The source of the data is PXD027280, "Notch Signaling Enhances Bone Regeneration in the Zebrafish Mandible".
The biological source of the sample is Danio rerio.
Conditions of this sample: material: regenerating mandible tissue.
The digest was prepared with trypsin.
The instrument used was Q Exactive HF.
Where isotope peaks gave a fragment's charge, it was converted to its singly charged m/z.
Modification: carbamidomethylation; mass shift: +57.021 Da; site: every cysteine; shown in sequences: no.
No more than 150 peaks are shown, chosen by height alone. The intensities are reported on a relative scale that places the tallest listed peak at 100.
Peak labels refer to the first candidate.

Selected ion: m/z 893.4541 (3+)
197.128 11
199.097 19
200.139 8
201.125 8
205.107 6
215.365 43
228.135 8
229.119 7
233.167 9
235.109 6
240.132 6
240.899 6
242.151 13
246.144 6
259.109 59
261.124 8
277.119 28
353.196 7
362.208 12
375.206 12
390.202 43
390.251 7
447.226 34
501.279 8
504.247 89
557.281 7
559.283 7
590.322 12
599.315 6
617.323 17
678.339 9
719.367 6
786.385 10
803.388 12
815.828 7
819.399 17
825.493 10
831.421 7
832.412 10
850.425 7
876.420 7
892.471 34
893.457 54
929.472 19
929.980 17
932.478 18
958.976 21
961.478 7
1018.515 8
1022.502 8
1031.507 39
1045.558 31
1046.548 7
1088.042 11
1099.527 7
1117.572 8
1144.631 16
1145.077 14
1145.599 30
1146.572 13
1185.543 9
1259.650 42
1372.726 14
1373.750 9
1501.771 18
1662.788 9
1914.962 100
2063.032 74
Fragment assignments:
  390.251 y3 +SRK
  590.322 y5 +AE
  819.399 y7 +ND
  932.478 y8 +L
  1045.558 y9 +I
  1144.631 y10 +V
  1259.650 y11 +D
  1372.726 y12 +I
  1501.771 y13 +E
  831.421 y14++ +C
  929.472 y16++ +PV
  1914.962 y17 +G
  1031.507 y18++ +F
  1088.042 y19++ +L
  1145.077 y21++ +GG
  277.119 b2 +[Acetyl]-SF
  390.202 b3 +L
  447.226 b4 +G
  504.247 b5 +G
  617.323 b6 +L
  501.279 y4-H2O
  1022.502 y18-H2O++
  259.109 b2-H2O
  599.315 b6-H2O
  362.208 a3
  893.457 precursor+++
  197.128 PV internal
  200.139 LN-CO internal
  201.125 ID-CO internal
  228.135 LN internal
  229.119 ID internal
  929.980 y16++ M+1
Top candidate: [Acetyl]-SFLGGLFGPVCEIDVILNDAESRK (0.99)
Mods: acetylation on the N-terminus; Elemental formula: C119H188N30O38S; Calculated monoisotopic mass: 2677.3422 Da; Error: -0.6 ppm; Share of listed intensity explained: 63%; Backbone bonds with an ion: 17 of 23; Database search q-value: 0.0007; Taxon: Danio rerio; Observed mass: 2677.340 Da; Order taken from the database: S1-F2, P9-V10, N18-D19, A20-E21, S22-K24